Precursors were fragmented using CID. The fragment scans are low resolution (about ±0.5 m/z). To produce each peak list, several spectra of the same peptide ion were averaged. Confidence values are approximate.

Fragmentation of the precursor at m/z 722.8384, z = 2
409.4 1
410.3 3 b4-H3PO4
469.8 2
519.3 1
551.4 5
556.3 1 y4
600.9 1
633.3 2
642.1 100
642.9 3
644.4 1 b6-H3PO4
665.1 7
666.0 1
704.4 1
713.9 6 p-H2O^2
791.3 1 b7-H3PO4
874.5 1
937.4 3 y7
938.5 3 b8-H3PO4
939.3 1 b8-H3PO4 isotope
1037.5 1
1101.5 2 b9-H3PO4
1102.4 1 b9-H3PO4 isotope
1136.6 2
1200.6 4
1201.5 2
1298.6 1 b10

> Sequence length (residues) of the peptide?
It has 11 residues.

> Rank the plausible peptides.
{"RALS(+79.97)AYM(+15.99)FYVK": 0.99}

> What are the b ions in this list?
b10.

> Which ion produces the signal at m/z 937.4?
m/z 937.4 is labelled y7, which refers to the last 7 residues (AYMFYVK), charge 1+.

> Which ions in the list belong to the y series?
y4 and y7.